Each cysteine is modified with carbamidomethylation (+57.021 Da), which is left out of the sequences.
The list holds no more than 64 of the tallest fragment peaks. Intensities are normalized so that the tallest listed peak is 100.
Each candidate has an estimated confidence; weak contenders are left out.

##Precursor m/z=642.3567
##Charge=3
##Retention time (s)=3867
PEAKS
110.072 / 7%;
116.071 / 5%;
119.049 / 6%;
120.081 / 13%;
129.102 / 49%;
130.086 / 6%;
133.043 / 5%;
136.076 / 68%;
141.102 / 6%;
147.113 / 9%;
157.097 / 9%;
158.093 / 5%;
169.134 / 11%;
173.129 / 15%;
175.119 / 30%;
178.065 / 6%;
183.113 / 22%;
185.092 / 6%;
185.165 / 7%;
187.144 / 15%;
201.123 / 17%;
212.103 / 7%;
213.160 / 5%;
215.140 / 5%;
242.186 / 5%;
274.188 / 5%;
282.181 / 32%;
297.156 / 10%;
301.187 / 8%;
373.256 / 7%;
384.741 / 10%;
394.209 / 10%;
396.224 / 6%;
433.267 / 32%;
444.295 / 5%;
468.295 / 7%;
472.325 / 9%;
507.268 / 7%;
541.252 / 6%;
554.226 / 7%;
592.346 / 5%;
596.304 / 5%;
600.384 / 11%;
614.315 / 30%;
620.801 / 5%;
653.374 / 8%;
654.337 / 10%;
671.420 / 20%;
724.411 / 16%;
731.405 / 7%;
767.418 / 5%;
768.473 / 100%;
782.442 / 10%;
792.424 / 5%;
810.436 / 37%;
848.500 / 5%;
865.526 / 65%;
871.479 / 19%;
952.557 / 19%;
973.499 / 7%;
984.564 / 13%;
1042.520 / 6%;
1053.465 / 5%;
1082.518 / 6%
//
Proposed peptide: KLEEGGPVYSPPAQVVVR
Assignment confidence: 99%
Other contenders: none in contention
Modified residues: none | Molecular formula: C87H141N23O26 | Calculated monoisotopic mass: 1924.0418 Da | Share of listed intensity explained: 60% | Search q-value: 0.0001 | Protein match: Mitochondrial proton/calcium exchanger protein (Letm1, Q9Z2I0) | Taxon: Mus musculus | Residues whose order the peaks leave open: K1-L2, E3-G6, P7-V8
Peak assignments: 175.119 = y1 | 274.188 = y2 | 373.256 = y3 | 472.325 = y4 | 600.384 = y5 | 671.420 = y6 | 768.473 = y7 | 384.741 = y7 2+ | 865.526 = y8 | 433.267 = y8 2+ | 952.557 = y9 | 242.186 = b2 | 614.315 = b6 | 810.436 = b8 | 973.499 = b9 | 158.093 = y1-NH3 | 848.500 = y8-NH3 | 596.304 = b6-H2O | 792.424 = b8-H2O | 1042.520 = b10-H2O | 654.337 = b13-H2O 2+ | 782.442 = a8 | 157.097 = internal-SP-CO | 185.092 = internal-SP | 212.103 = internal-GGP | 297.156 = internal-PAQ | 394.209 = internal-PPAQ | 396.224 = internal-PAQV | 592.346 = internal-PPAQVV | 136.076 = immonium Y

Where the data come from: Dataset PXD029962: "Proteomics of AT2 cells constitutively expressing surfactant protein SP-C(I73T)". The material is from Mus musculus. Conditions of this sample: strain: C57BL/6J; material: isolated lung alveolar type 2 cells; genotype: Sftpc I73T knock-in with Emc3 deletion in AT2 cells (I73T/CreERT;Emc3 flox/flox). Digestion enzyme: trypsin. Instrument and fragmentation method: Q Exactive HF, HCD.